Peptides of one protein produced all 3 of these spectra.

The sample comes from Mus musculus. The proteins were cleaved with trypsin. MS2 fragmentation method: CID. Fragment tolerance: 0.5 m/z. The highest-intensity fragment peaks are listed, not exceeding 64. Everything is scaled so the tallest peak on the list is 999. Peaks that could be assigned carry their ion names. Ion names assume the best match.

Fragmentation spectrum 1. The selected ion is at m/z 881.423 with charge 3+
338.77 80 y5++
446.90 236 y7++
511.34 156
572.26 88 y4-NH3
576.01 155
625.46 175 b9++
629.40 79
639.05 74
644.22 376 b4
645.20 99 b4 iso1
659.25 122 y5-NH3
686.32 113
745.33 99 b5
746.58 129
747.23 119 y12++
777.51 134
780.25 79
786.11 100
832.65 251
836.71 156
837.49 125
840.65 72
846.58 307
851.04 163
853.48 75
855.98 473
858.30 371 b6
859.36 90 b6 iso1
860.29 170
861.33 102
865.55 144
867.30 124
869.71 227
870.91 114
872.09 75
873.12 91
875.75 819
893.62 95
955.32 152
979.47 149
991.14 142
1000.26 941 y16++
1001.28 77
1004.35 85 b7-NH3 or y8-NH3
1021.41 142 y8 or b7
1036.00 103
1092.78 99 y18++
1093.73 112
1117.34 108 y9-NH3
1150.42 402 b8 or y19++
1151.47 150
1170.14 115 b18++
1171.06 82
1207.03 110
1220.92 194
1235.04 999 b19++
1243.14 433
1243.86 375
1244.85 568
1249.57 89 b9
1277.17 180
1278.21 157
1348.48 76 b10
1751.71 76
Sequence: [TMT6plex]-NNADTLYEVVC[Carbamidomethyl]LESESERER (very high, 99%)

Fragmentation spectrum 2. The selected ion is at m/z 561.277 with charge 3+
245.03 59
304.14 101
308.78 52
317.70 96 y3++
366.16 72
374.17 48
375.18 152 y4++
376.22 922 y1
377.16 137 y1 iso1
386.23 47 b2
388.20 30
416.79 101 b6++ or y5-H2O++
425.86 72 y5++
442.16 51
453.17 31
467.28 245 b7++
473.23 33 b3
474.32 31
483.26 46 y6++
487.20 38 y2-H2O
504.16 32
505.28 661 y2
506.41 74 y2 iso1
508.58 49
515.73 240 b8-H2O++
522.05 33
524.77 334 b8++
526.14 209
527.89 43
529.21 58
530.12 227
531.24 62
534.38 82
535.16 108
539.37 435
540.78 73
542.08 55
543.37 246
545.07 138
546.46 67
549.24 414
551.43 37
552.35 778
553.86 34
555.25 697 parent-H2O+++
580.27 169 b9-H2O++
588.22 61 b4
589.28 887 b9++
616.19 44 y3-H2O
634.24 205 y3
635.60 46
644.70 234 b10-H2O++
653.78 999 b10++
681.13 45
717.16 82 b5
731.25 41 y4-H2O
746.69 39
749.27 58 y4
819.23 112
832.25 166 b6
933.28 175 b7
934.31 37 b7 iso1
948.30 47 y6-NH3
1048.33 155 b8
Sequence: [TMT6plex]-GVSDEDTDEEK[TMT6plex] (very high, 99%)

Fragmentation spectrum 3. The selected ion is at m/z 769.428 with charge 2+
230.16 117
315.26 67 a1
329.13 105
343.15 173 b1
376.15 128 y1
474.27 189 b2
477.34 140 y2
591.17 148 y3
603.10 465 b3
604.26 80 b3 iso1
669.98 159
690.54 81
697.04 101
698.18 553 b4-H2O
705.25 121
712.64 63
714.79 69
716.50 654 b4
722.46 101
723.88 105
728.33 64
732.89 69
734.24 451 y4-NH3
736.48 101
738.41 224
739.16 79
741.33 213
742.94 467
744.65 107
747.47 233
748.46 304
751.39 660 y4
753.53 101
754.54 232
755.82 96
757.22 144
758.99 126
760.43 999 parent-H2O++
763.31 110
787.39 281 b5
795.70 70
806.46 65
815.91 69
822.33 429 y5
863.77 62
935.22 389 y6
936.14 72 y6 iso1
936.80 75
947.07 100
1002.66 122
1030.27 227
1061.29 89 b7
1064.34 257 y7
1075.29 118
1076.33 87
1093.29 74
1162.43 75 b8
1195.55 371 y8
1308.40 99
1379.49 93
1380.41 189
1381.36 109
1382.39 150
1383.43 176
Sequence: [TMT6plex]-LMELAC[Carbamidomethyl]NTK[TMT6plex] (very high, 99%)

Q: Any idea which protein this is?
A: Rab GTPase-activating protein 1 (Rabgap1, A2AWA9).

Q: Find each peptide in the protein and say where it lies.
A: NNADTLYEVVCLESESERER (461-480), LMELACNTK (795-803), GVSDEDTDEEK (985-995).

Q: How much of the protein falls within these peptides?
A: The protein has 1064 residues and they cover 40 of them (4%).